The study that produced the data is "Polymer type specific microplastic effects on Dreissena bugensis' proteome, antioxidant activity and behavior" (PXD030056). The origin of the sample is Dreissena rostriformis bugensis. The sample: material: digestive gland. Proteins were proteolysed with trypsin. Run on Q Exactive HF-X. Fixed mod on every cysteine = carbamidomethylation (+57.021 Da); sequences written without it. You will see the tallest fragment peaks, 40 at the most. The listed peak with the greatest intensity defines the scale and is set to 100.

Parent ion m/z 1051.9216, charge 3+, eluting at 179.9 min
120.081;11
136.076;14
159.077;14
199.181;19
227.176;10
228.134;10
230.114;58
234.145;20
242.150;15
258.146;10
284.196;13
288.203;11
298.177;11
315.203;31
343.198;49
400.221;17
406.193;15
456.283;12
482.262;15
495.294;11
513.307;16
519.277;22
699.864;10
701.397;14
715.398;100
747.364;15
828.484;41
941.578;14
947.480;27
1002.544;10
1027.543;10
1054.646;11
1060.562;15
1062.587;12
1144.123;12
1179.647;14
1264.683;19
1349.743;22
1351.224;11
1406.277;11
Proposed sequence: TGAIIGLGLAYAGSNREDVLQLILPVLGDSK
Certainty: 99%
PTMs: none
Formula: C141H237N37O44
Precursor mass error: -0.5 ppm
Matched intensity: 78%
Cleavages seen: 16 of 30
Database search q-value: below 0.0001
Protein match: RPN1 N-terminal domain-containing protein (DPMN_010339, A0A9D4S0V8)
Residues: 461-491
Precursor neutral mass: 3152.743 Da
Order taken from the database: T1-G2, G8-L9, A12-Q21, P25-V26, G28-D29, S30-K31
What each peak is: y2 234.145 | y4 406.193 | y5 519.277 | y7 715.398 | y8 828.484 | y9 941.578 | y10 1054.646 | y20++ 1062.587 | y21++ 1144.123 | y22++ 1179.647 | y24++ 1264.683 | y26++ 1349.743 | y27++ 1406.277 | b2 159.077 | b3 230.114 | b4 343.198 | b5 456.283 | b6 513.307 | b6-H2O 495.294 | a4 315.203 | II-CO internal 199.181 | II internal 227.176 | GLG internal 228.134 | LQ internal 242.150 | IIG internal 284.196 | PVLGD internal 482.262 | imm. Y 136.076